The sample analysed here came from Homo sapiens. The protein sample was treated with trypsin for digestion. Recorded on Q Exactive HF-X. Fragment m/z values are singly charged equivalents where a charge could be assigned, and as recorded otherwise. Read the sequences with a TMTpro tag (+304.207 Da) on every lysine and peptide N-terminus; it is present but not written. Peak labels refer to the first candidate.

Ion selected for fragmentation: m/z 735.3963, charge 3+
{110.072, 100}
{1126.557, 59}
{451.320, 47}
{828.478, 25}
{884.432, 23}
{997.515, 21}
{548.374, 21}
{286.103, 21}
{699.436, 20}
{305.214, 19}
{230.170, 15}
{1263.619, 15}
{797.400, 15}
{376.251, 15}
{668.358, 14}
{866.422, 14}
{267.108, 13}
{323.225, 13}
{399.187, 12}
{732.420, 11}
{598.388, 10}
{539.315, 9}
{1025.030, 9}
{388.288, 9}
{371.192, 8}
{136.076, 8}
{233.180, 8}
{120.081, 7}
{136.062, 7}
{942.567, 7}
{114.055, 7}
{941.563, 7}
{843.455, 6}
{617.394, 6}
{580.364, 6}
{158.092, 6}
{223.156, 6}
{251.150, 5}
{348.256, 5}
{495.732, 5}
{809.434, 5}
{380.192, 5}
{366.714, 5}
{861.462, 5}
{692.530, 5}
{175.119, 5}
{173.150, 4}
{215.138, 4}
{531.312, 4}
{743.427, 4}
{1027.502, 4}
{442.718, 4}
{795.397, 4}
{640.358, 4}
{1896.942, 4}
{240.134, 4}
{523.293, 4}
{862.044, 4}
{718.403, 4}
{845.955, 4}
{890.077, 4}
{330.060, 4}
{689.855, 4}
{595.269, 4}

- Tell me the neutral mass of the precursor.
  2203.167 Da; that is (m/z − 1.00728) times 3.

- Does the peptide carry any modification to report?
  None.

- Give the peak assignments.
  110.072 → imm H
120.081 → imm F
136.076 → imm Y
223.156 → int. HL-CO
251.150 → int. HL
267.108 → int. EH
305.214 → intact tag
348.256 → a1
376.251 → b1
380.192 → int. LEH
451.320 → y1
539.315 → b2
598.388 → y2
640.358 → a3
668.358 → b3
699.436 → y3
797.400 → b4
828.478 → y4
866.422 → b5-H2O
884.432 → b5
941.563 → y5
942.567 → y5 iso1
997.515 → b6
1126.557 → b7
1263.619 → b8

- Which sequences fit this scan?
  {"AYEESLEHLETFK": 0.99}

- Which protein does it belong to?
  Myosin-6 (MYH6, P13533), residues 1489 to 1501; the same sequence is also encoded elsewhere (other genes: 1).

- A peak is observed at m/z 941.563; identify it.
  m/z 941.563 is due to y5, that is, the last 5 residues (LETFK), charge 1+.

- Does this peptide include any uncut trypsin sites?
  Missed sites: 0.